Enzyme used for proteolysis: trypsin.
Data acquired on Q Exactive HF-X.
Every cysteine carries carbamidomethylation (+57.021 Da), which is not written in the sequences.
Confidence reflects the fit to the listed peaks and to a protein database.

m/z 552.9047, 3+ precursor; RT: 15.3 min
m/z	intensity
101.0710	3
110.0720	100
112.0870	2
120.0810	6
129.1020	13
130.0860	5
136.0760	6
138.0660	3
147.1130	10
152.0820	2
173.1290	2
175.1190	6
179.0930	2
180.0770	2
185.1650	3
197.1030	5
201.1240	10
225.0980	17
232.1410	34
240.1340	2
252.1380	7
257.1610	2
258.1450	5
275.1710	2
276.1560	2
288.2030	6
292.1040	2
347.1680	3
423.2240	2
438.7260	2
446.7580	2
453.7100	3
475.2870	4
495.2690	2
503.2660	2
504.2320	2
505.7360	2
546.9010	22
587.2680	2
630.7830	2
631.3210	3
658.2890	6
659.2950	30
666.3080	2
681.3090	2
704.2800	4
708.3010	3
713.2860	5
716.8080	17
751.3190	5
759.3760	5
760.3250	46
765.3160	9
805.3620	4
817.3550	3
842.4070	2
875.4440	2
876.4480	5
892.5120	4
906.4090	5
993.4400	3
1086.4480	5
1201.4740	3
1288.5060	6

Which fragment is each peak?
y1+ = 175.1190, y2+ = 232.1410, y3+ = 347.1680, y4+ = 503.2660, y4++ = 252.1380, y9++ = 505.7360, y10++ = 587.2680, y11++ = 630.7830, y12++ = 659.2950, y13++ = 716.8080, y14++ = 760.3250, b2+ = 225.0980, b13++ = 713.2860, y6-NH3+ = 658.2890, y7-NH3+ = 805.3620, y8-NH3+ = 906.4090, y8-NH3++ = 453.7100, y9-NH3+ = 993.4400, y13-NH3++ = 708.3010, y14-H2O++ = 751.3190, b13-H2O++ = 704.2800, a2+ = 197.1030, precursor-H2O+++ = 546.9010, immonium H = 110.0720, immonium R-NH3 = 112.0870, immonium F = 120.0810, immonium Y = 136.0760

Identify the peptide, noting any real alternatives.
HSDGSYSTFGDRDGR
Reliability: very high, 99%

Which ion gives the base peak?
m/z 110.0720 is due to immonium H, that is, the immonium ion of histidine.

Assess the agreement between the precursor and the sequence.
Expected m/z 552.9048; deviation -0.1 ppm.

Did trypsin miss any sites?
1 (after R12).